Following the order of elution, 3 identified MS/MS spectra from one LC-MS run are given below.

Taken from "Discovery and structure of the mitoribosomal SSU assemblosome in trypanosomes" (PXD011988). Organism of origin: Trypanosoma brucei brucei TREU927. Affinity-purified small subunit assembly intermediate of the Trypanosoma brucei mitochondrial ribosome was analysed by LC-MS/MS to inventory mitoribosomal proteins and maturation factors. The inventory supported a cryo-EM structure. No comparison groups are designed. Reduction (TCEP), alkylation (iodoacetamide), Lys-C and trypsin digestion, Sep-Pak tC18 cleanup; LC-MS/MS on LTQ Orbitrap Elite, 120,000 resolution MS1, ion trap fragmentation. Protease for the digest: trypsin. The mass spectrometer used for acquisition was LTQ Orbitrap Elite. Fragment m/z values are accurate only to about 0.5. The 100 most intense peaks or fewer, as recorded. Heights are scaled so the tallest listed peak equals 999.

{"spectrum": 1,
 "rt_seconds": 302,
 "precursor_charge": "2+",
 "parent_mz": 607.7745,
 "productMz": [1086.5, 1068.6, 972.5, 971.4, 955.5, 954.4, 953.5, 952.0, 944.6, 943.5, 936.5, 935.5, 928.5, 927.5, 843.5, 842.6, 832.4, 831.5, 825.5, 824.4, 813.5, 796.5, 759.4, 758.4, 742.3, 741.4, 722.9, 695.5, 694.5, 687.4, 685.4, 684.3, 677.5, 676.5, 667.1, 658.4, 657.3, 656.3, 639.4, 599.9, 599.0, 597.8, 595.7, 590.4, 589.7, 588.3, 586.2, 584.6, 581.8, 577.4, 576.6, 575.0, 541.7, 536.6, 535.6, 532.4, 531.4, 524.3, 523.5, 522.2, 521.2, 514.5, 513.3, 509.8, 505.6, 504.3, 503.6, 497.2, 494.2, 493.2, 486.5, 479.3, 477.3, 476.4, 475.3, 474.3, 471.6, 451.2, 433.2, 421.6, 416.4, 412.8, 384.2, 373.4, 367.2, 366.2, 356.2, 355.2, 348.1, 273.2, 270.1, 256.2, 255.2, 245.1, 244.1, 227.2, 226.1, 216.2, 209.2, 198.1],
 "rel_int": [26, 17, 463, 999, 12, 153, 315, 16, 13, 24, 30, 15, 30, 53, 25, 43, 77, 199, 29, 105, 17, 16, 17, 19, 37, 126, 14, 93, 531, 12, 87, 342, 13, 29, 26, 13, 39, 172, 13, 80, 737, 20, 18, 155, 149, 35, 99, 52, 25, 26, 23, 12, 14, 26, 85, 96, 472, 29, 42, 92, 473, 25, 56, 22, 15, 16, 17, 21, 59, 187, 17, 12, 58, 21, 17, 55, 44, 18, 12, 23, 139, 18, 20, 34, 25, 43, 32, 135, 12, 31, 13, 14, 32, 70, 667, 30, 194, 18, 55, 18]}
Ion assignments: 244.1 [y2 +PK]; 373.4 [y3 +E]; 474.3 [y4 +T]; 531.4 [y5 +G]; 694.5 [y6 +Y]; 831.5 [y7 +H]; 416.4 [y7^2+]; 384.2 [b4]; 521.2 [b5 +H]; 684.3 [b6 +Y]; 741.4 [b7 +G]; 971.4 [b9 +TE]; 226.1 [y2-H2O]; 355.2 [y3-H2O]; 513.3 [y5-H2O]; 1086.5 [y10-NH3]; 366.2 [b4-H2O]; 824.4 [b8-H2O]; 953.5 [b9-H2O]; 493.2 [a5]; 656.3 [a6]; 943.5 [a9]; 599.0 [precursor-H2O^2+]; 475.3 [y4 M+1]; 514.5 [y5-H2O M+1]; 522.2 [b5 M+1]; 532.4 [y5 M+1]; 685.4 [b6 M+1]; 695.5 [y6 M+1]; 742.3 [b7 M+1]; 832.4 [y7 M+1]; 972.5 [b9 M+1]
Leading candidate: [Gln->pyro-Glu]-QGSQHYGTEPK, confident

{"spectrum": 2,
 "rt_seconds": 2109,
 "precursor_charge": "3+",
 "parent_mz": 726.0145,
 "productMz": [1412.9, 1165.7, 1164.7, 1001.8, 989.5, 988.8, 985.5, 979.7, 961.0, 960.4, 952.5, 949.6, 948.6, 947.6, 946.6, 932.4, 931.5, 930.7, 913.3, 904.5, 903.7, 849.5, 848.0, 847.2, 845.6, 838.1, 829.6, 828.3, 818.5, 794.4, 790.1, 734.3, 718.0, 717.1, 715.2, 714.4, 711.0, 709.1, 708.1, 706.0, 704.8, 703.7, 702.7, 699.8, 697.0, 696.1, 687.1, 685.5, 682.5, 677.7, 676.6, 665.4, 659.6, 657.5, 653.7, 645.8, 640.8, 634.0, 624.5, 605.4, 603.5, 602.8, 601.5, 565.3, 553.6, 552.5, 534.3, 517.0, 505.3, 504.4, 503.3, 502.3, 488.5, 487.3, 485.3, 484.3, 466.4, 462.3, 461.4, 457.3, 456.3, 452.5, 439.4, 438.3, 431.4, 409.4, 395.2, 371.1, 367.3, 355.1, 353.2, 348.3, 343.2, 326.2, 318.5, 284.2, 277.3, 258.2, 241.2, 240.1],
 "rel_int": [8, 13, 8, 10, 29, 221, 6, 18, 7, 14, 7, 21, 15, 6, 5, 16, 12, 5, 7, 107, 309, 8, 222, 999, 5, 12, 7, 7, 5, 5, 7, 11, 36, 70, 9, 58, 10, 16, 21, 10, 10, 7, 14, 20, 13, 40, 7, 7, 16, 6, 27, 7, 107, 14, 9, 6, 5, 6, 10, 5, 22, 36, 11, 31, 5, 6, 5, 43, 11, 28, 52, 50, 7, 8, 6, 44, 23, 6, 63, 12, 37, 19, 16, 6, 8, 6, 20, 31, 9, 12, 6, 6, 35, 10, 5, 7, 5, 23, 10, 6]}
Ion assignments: 676.6 [y10^2+]; 847.2 [y13^2+ +PED]; 903.7 [y14^2+ +L]; 602.8 [y14^3+]; 988.8 [y16^2+ +GL]; 659.6 [y16^3+]; 258.2 [b3 +AEG]; 371.1 [b4 +L]; 484.3 [b5 +L]; 466.4 [b5-H2O]; 343.2 [a4]; 456.3 [a5]; 485.3 [b5 M+1]
Leading candidate: AEGLLPEDYVHEDRVYDR, fairly confident

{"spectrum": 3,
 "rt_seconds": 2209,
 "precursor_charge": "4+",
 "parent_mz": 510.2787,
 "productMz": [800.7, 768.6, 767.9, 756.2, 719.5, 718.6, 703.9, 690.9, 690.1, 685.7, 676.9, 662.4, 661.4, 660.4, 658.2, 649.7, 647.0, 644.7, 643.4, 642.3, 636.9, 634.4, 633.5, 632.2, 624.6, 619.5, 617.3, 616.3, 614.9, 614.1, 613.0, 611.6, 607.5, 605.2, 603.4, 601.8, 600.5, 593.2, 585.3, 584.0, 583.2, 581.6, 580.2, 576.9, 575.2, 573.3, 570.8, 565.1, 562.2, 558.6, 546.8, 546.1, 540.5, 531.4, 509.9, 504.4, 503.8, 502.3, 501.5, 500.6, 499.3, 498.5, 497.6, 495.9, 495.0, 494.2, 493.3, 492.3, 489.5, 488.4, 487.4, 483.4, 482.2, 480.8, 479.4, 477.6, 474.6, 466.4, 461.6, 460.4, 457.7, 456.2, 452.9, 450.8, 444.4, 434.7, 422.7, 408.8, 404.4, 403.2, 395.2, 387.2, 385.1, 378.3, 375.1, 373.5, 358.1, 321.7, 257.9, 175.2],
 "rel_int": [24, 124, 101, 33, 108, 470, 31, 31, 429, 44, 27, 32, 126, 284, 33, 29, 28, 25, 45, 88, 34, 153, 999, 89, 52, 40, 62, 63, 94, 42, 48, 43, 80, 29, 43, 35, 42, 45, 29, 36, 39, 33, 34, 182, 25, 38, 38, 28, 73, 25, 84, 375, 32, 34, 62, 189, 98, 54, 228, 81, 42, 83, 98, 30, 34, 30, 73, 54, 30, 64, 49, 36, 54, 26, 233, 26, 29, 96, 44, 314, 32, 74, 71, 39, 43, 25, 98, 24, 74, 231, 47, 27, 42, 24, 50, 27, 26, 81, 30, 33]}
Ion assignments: 175.2 [y1 +R]; 403.2 [y3 +PM]; 504.4 [y4 +T]; 603.4 [y5 +V]; 660.4 [y6 +G]; 576.9 [b10^2+]; 633.5 [b11^2+ +L]; 422.7 [b11^3+]; 690.1 [b12^2+ +L]; 460.4 [b12^3+]; 718.6 [b13^2+ +G]; 479.4 [b13^3+]; 767.9 [b14^2+ +V]; 546.1 [b15^3+ +T]; 642.3 [y6-H2O]; 404.4 [y3 M+1]; 661.4 [y6 M+1]
Leading candidate: KVVITDHNMNLLGVTPMR, confident